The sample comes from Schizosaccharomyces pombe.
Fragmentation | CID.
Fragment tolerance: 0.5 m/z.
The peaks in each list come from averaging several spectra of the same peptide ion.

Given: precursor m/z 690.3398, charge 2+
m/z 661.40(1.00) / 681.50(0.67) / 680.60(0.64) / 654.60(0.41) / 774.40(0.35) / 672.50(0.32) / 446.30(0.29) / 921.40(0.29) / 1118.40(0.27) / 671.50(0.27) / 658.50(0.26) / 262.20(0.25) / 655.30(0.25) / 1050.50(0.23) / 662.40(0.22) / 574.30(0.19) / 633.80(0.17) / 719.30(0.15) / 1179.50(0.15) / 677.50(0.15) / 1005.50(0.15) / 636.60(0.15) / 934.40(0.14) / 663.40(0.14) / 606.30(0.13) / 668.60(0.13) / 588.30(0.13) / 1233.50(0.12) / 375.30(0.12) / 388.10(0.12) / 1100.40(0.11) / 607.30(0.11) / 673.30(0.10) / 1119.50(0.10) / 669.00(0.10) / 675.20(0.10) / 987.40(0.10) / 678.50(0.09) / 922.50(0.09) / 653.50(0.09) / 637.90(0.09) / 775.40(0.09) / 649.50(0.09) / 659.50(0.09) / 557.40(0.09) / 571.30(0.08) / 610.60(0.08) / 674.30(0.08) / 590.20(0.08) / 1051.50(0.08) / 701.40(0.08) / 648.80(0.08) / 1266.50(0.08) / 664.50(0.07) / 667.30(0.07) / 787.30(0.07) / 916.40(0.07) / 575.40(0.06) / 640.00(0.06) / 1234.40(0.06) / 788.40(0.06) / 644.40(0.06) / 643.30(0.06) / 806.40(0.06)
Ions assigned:
- y6+, 661.40
- prec-H2O++, 681.50
- y7+, 774.40
- y4+, 446.30
- y8+, 921.40
- b10+, 1118.40
- y2+, 262.20
- y9+, 1050.50
- y6+ iso1, 662.40
- y5+, 574.30
- y11++, 633.80
- b6+, 719.30
- y10+, 1179.50
- b9+, 1005.50
- b8+, 934.40
- b5+, 606.30
- b5-H2O+, 588.30
- b11+, 1233.50
- y3+, 375.30
- b10-H2O+, 1100.40
- b10+ iso1, 1119.50
- b9-H2O+, 987.40
- y8+ iso1, 922.50
- y7+ iso1, 775.40
- y10++, 590.20
- y9+ iso1, 1051.50
- b6-H2O+, 701.40
- y11+, 1266.50
- b8-H2O+, 916.40
- y5+ iso1, 575.40
- b11+ iso1, 1234.40
- y6-NH3+, 644.40
- y6-H2O+, 643.30
- b7+, 806.40
ID: ISEEM(ox)ISQAIDK (confidence 0.99)
PTMs: oxidation on M5
Molecular formula: C57H98N14O23S
Matched intensity: 58%
Protein: Probable mannosyl-oligosaccharide glucosidase (SPAC6G10.09, O14255)
Position in protein: 297-308